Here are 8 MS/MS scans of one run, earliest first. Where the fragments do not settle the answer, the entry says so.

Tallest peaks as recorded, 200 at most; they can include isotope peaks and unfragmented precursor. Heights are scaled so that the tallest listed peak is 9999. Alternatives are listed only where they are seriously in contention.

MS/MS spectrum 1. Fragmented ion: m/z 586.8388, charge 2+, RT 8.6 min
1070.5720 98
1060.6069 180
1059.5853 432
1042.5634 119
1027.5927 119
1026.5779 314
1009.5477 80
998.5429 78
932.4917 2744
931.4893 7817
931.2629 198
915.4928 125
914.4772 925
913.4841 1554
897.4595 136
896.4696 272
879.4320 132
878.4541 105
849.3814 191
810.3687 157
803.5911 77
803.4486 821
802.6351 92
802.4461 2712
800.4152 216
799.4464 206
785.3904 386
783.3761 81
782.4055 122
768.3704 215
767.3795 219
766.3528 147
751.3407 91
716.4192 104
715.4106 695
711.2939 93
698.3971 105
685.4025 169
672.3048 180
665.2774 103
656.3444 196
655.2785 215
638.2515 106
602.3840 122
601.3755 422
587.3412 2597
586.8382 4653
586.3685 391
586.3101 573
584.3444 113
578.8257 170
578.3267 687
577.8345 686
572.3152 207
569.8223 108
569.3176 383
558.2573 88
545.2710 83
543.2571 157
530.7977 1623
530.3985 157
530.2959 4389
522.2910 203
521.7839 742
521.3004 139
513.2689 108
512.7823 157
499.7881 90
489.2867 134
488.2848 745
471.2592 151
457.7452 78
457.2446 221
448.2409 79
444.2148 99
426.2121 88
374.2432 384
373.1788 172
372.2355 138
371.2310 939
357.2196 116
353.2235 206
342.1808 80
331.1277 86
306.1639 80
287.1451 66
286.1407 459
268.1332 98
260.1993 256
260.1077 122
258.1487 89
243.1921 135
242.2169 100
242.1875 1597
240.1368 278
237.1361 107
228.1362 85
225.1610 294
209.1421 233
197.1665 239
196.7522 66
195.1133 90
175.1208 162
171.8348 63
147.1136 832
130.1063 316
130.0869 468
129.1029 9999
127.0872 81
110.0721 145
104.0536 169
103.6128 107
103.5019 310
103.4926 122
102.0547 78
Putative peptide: LKESNLNNIK
Reliability: confident, 99%
Runners-up: none found
Share of listed intensity explained: 83%
What each peak is: 102.0547 imm(E), 129.1029 y1-H2O, 130.0869 y1-NH3, 130.1063 y1-H2O iso1, 147.1136 y1, 225.1610 b2-NH3, 228.1362 internal NL, 240.1368 internal KE-H2O, 242.1875 b2, 243.1921 b2 iso1, 258.1487 internal KE, 260.1993 y2, 331.1277 internal ESN, 342.1808 internal NLN, 353.2235 b3-H2O, 357.2196 y3-NH3, 371.2310 b3, 372.2355 b3 iso1, 374.2432 y3, 444.2148 internal ESNL, 448.2409 b8-H2O 2+, 457.2446 b8 2+, 457.7452 b8 2+ iso1, 471.2592 y4-NH3, 488.2848 y4, 489.2867 y4 iso1, 521.3004 y9-H2O 2+, 521.7839 y9-NH3 2+, 530.2959 y9 2+, 530.7977 y9 2+ iso1, 572.3152 b5, 577.8345 prec-H2O 2+, 578.3267 prec-NH3 2+, 578.8257 prec-NH3 2+ iso1, 584.3444 y5-NH3, 586.8382 prec 2+, 587.3412 prec 2+ iso1, 601.3755 y5, 602.3840 y5 iso1, 685.4025 b6, 698.3971 y6-NH3, 715.4106 y6, 716.4192 y6 iso1, 782.4055 b7-NH3, 799.4464 b7, 802.4461 y7, 803.4486 y7 iso1, 896.4696 b8-NH3, 913.4841 b8, 931.4893 y8, 932.4917 y8 iso1, 1009.5477 b9-NH3, 1026.5779 b9, 1042.5634 y9-NH3, 1059.5853 y9

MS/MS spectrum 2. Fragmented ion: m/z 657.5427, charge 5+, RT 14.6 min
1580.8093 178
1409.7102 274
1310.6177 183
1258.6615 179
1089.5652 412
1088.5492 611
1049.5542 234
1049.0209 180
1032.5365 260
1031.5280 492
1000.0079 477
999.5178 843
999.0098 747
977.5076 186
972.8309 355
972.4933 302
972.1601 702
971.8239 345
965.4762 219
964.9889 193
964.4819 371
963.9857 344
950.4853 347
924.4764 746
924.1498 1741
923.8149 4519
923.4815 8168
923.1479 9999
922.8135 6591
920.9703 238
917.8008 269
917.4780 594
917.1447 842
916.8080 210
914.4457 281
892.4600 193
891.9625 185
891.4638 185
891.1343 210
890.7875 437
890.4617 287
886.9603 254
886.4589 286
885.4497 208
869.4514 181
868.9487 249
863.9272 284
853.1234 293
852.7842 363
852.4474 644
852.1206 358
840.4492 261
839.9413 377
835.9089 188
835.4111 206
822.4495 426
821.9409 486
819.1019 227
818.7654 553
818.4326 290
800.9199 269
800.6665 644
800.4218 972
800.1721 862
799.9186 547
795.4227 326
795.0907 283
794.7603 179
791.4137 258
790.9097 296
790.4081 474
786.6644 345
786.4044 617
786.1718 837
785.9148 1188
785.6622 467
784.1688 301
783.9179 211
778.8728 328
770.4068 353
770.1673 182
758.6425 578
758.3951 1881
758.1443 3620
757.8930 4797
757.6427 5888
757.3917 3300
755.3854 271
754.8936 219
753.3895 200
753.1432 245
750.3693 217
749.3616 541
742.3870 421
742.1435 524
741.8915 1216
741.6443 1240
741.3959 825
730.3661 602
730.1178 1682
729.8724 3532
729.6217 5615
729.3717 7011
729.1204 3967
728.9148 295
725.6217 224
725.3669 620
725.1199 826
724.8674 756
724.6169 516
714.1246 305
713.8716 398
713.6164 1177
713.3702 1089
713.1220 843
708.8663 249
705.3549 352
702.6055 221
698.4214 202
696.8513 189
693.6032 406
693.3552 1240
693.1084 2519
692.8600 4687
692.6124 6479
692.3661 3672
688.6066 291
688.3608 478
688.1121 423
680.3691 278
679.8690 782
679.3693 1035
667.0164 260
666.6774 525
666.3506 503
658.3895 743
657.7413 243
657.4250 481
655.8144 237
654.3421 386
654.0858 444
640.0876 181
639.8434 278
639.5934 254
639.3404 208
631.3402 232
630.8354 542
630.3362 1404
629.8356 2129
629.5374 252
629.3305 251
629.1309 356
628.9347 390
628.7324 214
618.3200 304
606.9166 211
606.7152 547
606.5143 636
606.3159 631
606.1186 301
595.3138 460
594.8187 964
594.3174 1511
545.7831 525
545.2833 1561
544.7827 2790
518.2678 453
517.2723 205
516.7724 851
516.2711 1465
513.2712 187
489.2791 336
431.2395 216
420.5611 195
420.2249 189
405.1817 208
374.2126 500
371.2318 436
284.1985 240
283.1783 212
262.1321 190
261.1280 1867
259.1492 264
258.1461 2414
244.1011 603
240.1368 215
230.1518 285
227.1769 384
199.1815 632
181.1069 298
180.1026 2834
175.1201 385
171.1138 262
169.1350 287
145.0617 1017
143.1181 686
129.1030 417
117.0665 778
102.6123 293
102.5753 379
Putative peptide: SGIIM(+15.99)PDTAKEKPQEGEVVAVGPGKMEKGER
Reliability: confident, 99%
Runners-up: none found
Share of listed intensity explained: 42%
What each peak is: 117.0665 a2, 145.0617 b2, 175.1201 y1, 230.1518 a3, 240.1368 b3-H2O, 258.1461 b3, 259.1492 b3 iso1, 283.1783 internal PGK, 284.1985 internal GII, 371.2318 b4, 374.2126 internal IIM(+15.99), 420.2249 y12 3+, 420.5611 y12 3+ iso1, 489.2791 y4, 513.2712 internal PDTAK, 516.2711 y9 2+, 516.7724 y9 2+ iso1, 517.2723 y9 2+ iso2, 518.2678 b5, 544.7827 y10 2+, 545.2833 y10 2+ iso1, 545.7831 y10 2+ iso2, 594.3174 y11 2+, 594.8187 y11 2+ iso1, 606.1186 y28 5+, 606.3159 y28 5+ iso1, 606.5143 y28 5+ iso2, 606.7152 y28 5+ iso3, 618.3200 y5, 628.7324 y29 5+, 628.9347 y29 5+ iso1, 629.1309 y29 5+ iso2, 629.3305 y29 5+ iso3, 629.8356 y12 2+, 630.3362 y12 2+ iso1, 630.8354 y12 2+ iso2, 631.3402 y12 2+ iso3, 666.3506 y19 3+, 679.3693 y13 2+, 679.8690 y13 2+ iso1, 680.3691 y13 2+ iso2, 692.8600 b13 2+, 693.3552 b13 2+ iso1, 728.9148 y14 2+, 749.3616 y6, 750.3693 y6 iso1, 794.7603 y22 3+, 795.0907 y22 3+ iso1, 795.4227 y22 3+ iso2, 818.4326 y23 3+, 818.7654 y23 3+ iso1, 819.1019 y23 3+ iso2, 821.9409 y16 2+, 822.4495 y16 2+ iso1, 852.1206 y24 3+, 852.4474 y24 3+ iso1, 852.7842 y24 3+ iso2, 853.1234 y24 3+ iso3, 886.4589 y17 2+, 886.9603 y17 2+ iso1, 890.4617 y25 3+, 914.4457 b17 2+, 922.8135 y26 3+, 923.1479 y26 3+ iso1, 923.4815 y26 3+ iso2, 923.8149 y26 3+ iso3, 950.4853 y18 2+, 963.9857 b18 2+, 964.4819 b18 2+ iso1, 964.9889 b18 2+ iso2, 971.8239 y27 3+, 972.1601 y27 3+ iso1, 972.4933 y27 3+ iso2, 972.8309 y27 3+ iso3, 999.0098 y19 2+, 999.5178 y19 2+ iso1, 1031.5280 y9, 1032.5365 y9 iso1, 1049.0209 b20 2+, 1088.5492 y10, 1258.6615 y12

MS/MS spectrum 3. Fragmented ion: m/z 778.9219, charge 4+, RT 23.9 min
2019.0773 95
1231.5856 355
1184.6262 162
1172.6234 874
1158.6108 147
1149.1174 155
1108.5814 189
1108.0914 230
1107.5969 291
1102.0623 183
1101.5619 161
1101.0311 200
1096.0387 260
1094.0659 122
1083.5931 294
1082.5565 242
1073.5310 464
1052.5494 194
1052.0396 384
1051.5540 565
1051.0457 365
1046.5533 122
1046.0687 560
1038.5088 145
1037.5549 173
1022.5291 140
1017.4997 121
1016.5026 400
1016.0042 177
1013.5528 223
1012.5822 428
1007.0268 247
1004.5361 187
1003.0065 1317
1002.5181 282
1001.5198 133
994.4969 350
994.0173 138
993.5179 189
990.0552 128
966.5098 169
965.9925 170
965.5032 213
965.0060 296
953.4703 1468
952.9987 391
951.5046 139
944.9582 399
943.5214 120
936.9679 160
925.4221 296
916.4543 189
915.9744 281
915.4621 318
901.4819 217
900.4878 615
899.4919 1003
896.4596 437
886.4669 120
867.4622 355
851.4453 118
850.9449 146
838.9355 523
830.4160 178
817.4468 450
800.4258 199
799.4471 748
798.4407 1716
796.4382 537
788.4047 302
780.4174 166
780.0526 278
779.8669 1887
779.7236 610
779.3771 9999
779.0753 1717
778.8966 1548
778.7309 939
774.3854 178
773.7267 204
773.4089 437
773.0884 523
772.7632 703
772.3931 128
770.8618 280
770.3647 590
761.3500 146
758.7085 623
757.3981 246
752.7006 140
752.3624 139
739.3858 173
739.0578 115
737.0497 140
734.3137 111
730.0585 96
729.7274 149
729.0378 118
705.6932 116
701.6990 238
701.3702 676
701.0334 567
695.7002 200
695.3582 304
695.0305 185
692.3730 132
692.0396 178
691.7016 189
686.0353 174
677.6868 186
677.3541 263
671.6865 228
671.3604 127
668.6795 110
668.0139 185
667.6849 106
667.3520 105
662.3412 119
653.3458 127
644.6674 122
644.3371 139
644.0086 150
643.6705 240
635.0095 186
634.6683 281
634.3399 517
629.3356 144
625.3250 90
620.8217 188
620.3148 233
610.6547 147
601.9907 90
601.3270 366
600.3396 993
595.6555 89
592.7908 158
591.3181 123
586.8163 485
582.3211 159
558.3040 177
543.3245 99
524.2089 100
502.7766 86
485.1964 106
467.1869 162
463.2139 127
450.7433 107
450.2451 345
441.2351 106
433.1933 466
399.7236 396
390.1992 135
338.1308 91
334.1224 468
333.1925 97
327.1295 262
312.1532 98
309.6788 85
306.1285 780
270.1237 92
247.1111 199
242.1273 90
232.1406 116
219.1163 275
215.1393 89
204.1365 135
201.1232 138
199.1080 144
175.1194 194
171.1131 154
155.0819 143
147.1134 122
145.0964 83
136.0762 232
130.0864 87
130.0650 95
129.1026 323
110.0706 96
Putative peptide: VMERLQNRPDGKYIEVTAITPTPLGEGK
Reliability: fairly confident, 90%
Runners-up: none found
Share of listed intensity explained: 23%
What each peak is: 129.1026 y1-H2O, 130.0864 y1-NH3, 136.0762 imm(Y), 147.1134 y1, 204.1365 y2, 390.1992 y4, 399.7236 y8 2+, 441.2351 y9-H2O 2+, 450.2451 y9 2+, 450.7433 y9 2+ iso1, 582.3211 y6-H2O, 600.3396 y6, 610.6547 b15 3+, 620.3148 b10 2+, 620.8217 b10 2+ iso1, 629.3356 b5, 643.6705 b16 3+, 644.0086 b16 3+ iso1, 644.3371 b16 3+ iso2, 644.6674 b16 3+ iso3, 677.3541 b17 3+, 677.6868 b17 3+ iso1, 701.0334 b18 3+, 701.3702 b18 3+ iso1, 701.6990 b18 3+ iso2, 739.3858 b6-H2O, 757.3981 b6, 798.4407 y8, 799.4471 y8 iso1, 850.9449 b14 2+, 851.4453 b14 2+ iso1, 899.4919 y9, 900.4878 y9 iso1, 915.4621 b15 2+, 965.0060 b16 2+, 965.5032 b16 2+ iso1, 1007.0268 b17-NH3 2+, 1012.5822 y10, 1051.0457 b18 2+, 1051.5540 b18 2+ iso1, 1083.5931 y11, 1107.5969 b19 2+, 1108.0914 b19 2+ iso1, 1149.1174 b20-H2O 2+
Likely interfering peptide: PGGDGTGPMGMGPLTGR (2+, m/z 779.36): 155.0819 b2, 175.1194 y1, 232.1406 y2, 327.1295 b4, 485.1964 b6, 543.3245 y5, 788.4047 y8, 1016.5026 y10, 1231.5856 y13

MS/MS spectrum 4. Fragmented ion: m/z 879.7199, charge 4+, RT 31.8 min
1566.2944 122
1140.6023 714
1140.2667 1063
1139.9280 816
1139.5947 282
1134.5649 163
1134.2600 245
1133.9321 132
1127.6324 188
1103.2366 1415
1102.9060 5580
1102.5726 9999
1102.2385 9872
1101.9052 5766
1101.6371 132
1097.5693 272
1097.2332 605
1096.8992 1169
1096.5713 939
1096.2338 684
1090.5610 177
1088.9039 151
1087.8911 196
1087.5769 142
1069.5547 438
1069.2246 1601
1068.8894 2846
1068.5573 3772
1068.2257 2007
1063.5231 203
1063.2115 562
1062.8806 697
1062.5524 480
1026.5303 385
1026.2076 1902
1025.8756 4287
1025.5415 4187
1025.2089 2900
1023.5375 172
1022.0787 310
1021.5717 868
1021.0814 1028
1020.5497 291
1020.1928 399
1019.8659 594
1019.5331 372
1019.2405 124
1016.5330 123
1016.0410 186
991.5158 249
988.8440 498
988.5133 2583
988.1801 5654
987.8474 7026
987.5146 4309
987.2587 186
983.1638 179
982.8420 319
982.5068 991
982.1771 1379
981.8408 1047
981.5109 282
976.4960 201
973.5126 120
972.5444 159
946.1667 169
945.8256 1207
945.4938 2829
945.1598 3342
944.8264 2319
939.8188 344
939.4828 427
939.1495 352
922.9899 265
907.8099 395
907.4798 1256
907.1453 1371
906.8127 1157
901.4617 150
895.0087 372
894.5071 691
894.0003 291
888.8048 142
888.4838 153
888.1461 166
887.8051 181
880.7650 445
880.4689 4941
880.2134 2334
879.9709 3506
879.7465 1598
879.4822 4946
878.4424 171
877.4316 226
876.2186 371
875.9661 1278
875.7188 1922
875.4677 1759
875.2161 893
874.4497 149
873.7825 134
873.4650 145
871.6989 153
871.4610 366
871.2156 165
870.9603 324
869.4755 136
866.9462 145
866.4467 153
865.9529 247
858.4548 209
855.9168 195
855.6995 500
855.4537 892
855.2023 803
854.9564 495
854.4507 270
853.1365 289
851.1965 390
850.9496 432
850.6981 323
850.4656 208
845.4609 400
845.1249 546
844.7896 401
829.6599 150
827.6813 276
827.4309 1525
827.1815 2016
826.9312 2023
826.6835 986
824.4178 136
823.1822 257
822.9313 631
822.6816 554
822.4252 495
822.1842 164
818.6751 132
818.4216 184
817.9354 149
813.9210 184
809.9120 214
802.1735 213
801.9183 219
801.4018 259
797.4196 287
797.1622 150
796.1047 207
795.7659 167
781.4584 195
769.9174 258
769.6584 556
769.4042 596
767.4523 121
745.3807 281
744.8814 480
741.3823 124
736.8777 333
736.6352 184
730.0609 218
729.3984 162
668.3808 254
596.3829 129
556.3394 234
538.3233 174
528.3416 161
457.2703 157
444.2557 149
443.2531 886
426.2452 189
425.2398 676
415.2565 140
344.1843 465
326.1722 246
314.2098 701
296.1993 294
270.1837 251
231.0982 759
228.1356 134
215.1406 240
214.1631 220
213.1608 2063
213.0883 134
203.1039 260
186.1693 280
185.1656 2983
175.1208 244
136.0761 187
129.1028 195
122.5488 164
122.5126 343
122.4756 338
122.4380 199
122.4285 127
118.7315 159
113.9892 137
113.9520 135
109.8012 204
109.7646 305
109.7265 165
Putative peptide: VLTEIQNGEFAKRWLLENQVNRPAFNAMAR
Reliability: confident, 99%
Runners-up: none found
Share of listed intensity explained: 69%
What each peak is: 175.1208 y1, 185.1656 a2, 186.1693 a2 iso1, 203.1039 internal TE-CO, 213.0883 internal TE-H2O, 213.1608 b2, 214.1631 b2 iso1, 215.1406 internal LT, 228.1356 internal QV, 231.0982 internal TE, 296.1993 b3-H2O, 314.2098 b3, 326.1722 internal LTE-H2O, 344.1843 internal LTE, 415.2565 a4, 425.2398 b4-H2O, 426.2452 b4-H2O iso1, 443.2531 b4, 444.2557 b4 iso1, 457.2703 internal LTEI, 528.3416 a5, 538.3233 b5-H2O, 556.3394 b5, 729.3984 y18 3+, 744.8814 y13 2+, 745.3807 y13 2+ iso1, 795.7659 y20 3+, 796.1047 y20 3+ iso1, 826.6835 y28 4+, 826.9312 y28 4+ iso1, 827.1815 y28 4+ iso2, 827.4309 y28 4+ iso3, 844.7896 y21 3+, 845.1249 y21 3+ iso1, 845.4609 y21 3+ iso2, 854.9564 y29 4+, 855.2023 y29 4+ iso1, 855.4537 b8, 865.9529 y15 2+, 866.4467 y15 2+ iso1, 866.9462 y15 2+ iso2, 875.2161 prec-H2O 4+, 875.4677 prec-NH3 4+, 875.7188 prec-NH3 4+ iso1, 875.9661 prec-NH3 4+ iso2, 876.2186 prec-NH3 4+ iso3, 877.4316 y8, 878.4424 y8 iso1, 887.8051 y22 3+, 888.1461 y22 3+ iso1, 888.4838 y22 3+ iso2, 906.8127 y23 3+, 907.1453 y23 3+ iso1, 907.4798 y23 3+ iso2, 907.8099 y23 3+ iso3, 944.8264 y24 3+, 945.1598 y24 3+ iso1, 945.4938 y24 3+ iso2, 945.8256 y24 3+ iso3, 987.5146 y25 3+, 987.8474 y25 3+ iso1, 988.1801 y25 3+ iso2, 988.5133 y25 3+ iso3, 1023.5375 b26 3+, 1025.2089 y26 3+, 1025.5415 y26 3+ iso1, 1025.8756 y26 3+ iso2, 1026.2076 y26 3+ iso3, 1068.2257 y27 3+, 1068.5573 y27 3+ iso1, 1068.8894 y27 3+ iso2, 1069.2246 y27 3+ iso3, 1101.9052 y28 3+, 1102.2385 y28 3+ iso1, 1102.5726 y28 3+ iso2, 1102.9060 y28 3+ iso3, 1139.5947 y29 3+, 1139.9280 y29 3+ iso1, 1140.2667 y29 3+ iso2, 1140.6023 y29 3+ iso3

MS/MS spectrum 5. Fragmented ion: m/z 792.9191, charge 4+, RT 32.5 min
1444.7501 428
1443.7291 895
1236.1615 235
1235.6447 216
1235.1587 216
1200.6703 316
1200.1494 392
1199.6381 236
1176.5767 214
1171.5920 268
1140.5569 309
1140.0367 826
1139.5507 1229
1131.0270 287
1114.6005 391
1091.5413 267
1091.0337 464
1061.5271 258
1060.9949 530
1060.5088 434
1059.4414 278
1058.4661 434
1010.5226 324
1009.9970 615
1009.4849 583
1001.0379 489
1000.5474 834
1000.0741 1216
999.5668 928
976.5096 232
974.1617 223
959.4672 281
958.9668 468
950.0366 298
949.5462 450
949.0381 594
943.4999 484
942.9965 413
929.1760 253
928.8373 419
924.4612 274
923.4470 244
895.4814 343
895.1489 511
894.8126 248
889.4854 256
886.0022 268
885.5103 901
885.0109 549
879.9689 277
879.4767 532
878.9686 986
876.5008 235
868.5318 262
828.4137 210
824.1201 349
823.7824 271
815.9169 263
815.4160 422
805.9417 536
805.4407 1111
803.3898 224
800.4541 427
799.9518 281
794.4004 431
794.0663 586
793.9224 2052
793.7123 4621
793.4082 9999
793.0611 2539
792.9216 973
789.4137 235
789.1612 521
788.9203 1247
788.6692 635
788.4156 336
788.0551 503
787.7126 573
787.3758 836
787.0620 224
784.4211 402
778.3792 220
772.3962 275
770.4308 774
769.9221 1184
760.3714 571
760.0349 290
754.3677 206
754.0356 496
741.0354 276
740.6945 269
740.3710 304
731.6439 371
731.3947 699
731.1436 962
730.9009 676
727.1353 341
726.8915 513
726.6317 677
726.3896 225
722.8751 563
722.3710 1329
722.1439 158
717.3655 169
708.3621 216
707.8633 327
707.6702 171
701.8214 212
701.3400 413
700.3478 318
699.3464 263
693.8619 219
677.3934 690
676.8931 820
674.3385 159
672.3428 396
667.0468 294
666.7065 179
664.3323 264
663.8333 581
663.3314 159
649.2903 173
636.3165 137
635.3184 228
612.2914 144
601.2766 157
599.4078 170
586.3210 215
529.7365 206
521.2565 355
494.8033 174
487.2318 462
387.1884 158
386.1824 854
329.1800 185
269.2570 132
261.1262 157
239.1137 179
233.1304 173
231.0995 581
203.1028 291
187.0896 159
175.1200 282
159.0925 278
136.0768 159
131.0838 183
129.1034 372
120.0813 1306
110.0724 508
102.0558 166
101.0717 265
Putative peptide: TFHTGGVAGDDITQGLPRVEELFEARKPK
Reliability: fairly confident, 90%
Runners-up: none found
Share of listed intensity explained: 23%
What each peak is: 101.0717 imm(Q), 102.0558 imm(E), 110.0724 imm(H), 120.0813 imm(F), 129.1034 y1-H2O, 386.1824 b3, 387.1884 b3 iso1, 487.2318 b4, 494.8033 y8 2+, 529.7365 b11 2+, 599.4078 y5, 601.2766 b6, 666.7065 y17 3+, 667.0468 y17 3+ iso1, 700.3478 b7, 788.4156 prec-H2O 4+, 788.6692 prec-NH3 4+, 788.9203 prec-NH3 4+ iso1, 792.9216 prec 4+, 799.9518 y13 2+, 800.4541 y13 2+ iso1, 823.7824 y22 3+, 824.1201 y22 3+ iso1, 828.4137 b9, 876.5008 y15-NH3 2+, 885.0109 y15 2+, 885.5103 y15 2+ iso1, 894.8126 y25 3+, 895.1489 y25 3+ iso1, 895.4814 y25 3+ iso2, 949.0381 y16 2+, 949.5462 y16 2+ iso1, 974.1617 y27 3+, 999.5668 y17 2+, 1000.0741 y17 2+ iso1, 1058.4661 b11, 1091.0337 b21 2+, 1091.5413 b21 2+ iso1, 1199.6381 y21 2+, 1200.1494 y21 2+ iso1, 1235.1587 y22 2+

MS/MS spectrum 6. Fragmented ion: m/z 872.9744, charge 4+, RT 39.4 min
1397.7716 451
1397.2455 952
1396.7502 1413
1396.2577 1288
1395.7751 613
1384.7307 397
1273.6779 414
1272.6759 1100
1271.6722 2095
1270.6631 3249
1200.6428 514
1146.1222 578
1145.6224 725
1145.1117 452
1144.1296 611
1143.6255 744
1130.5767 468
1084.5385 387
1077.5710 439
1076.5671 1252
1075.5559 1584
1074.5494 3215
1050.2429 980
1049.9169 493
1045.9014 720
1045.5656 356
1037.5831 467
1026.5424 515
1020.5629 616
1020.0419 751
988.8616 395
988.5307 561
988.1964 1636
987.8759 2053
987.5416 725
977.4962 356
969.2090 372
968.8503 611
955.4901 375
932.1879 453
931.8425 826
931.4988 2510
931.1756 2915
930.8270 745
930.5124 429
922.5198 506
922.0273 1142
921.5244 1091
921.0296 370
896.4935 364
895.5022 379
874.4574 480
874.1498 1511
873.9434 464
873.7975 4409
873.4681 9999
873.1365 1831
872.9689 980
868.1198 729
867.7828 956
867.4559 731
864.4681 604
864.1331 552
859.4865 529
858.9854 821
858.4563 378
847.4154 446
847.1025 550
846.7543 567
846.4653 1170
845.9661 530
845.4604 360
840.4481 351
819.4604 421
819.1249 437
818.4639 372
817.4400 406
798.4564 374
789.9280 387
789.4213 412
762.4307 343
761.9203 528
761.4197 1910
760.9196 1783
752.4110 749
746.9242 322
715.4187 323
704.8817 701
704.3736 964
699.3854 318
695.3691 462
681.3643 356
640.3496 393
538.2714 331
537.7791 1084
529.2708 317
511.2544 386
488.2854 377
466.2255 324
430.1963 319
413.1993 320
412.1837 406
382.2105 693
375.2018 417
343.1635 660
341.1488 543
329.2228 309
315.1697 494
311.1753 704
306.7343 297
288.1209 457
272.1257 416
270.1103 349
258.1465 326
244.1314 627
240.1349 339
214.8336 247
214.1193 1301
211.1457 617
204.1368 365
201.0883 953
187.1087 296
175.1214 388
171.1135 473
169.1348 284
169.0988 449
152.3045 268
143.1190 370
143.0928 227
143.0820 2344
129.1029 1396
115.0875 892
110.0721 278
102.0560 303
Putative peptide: AAAESVGLPLYQHLGGVNAKELPVPMMNILNGGK
Reliability: fairly confident, 90%
Runners-up: none found
Share of listed intensity explained: 35%
What each peak is: 102.0560 imm(E), 110.0721 imm(H), 115.0875 a2, 129.1029 y1-H2O, 143.0820 b2, 187.1087 y2-NH3, 204.1368 y2, 214.1193 b3, 244.1314 y3-NH3, 270.1103 internal AES-H2O, 272.1257 internal AAE, 288.1209 internal AES, 315.1697 a4, 343.1635 b4, 375.2018 y4, 412.1837 b5-H2O, 430.1963 b5, 488.2854 y5, 511.2544 b6-H2O, 529.2708 b6, 537.7791 y10 2+, 681.3643 b8-H2O, 699.3854 b8, 715.4187 y7, 752.4110 internal PLYQHL, 846.4653 y8, 872.9689 prec 4+, 930.8270 y26 3+, 977.4962 y9, 987.5416 y28 3+, 987.8759 y28 3+ iso1, 1020.0419 y20 2+, 1020.5629 y29 3+, 1074.5494 y10, 1075.5559 y10 iso1, 1076.5671 y10 iso2, 1077.5710 y10 iso3, 1145.1117 y22 2+, 1145.6224 y22 2+ iso1, 1146.1222 y22 2+ iso2, 1200.6428 b12, 1270.6631 y12, 1271.6722 y12 iso1, 1272.6759 y12 iso2, 1273.6779 y12 iso3, 1395.7751 y26 2+

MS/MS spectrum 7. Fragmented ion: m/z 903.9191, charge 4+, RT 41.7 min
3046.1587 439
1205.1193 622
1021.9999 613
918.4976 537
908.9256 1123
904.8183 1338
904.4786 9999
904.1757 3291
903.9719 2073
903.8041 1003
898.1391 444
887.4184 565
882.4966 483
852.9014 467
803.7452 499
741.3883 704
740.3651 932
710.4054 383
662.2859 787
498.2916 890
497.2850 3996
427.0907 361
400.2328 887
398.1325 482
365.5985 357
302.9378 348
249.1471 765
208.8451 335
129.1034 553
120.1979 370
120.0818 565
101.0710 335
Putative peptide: EGNDLWNEMKESGVIDKMSMVFGQM(+15.99)NEPPGAR
Reliability: doubtful, 35%
Runners-up: EGNDLWNEMKESGVIDKMSM(+15.99)VFGQMNEPPGAR (doubtful, 10%); EGNDLWNEM(+15.99)KESGVIDKMSMVFGQMNEPPGAR (doubtful, 10%); EGNDLWNEMKESGVIDKM(+15.99)SMVFGQMNEPPGAR (doubtful, 10%)
Positional isomers that this scan does not fully resolve.
What each peak is (top candidate): 101.0710 imm(Q), 120.0818 imm(F), 249.1471 y5 2+, 398.1325 b4-H2O, 400.2328 y4, 497.2850 y5, 498.2916 y5 iso1, 740.3651 y7, 887.4184 y8

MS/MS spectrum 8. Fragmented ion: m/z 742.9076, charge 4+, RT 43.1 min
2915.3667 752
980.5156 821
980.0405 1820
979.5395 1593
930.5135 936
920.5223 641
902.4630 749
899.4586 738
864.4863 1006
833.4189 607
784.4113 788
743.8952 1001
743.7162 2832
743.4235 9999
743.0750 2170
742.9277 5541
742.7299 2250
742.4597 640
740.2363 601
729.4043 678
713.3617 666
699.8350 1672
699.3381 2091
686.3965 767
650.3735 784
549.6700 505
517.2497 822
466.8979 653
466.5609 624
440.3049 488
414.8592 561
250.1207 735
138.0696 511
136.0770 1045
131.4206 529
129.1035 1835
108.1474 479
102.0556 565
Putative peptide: PANSFPVANLTEQEVAEIKSLEKALNR
Reliability: tentative, 60%
Runners-up: none found
What each peak is: 102.0556 imm(E), 517.2497 b5, 686.3965 y12 2+, 713.3617 b7, 784.4113 b8, 864.4863 y15 2+, 979.5395 y17 2+, 980.0405 y17 2+ iso1

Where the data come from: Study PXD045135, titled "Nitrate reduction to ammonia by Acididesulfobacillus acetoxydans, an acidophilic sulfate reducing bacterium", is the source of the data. Organism of origin: Acididesulfobacillus acetoxydans. Acididesulfobacillus acetoxydans, an acidophilic sulfate reducer, was grown with nitrate or sulfate as electron acceptor to find enzymes of dissimilatory nitrate reduction to ammonium. Comparative proteomics of four biological replicates per condition was performed. The sample: strain: DSM 29876; material: cells; medium: anoxic basal medium with glycerol and yeast extract; time: mid-exponential phase; treatment: sulfate as electron acceptor (20 mM sulfate). The peptides come from proteins digested with trypsin. Measured on Orbitrap Exploris 480 (HCD).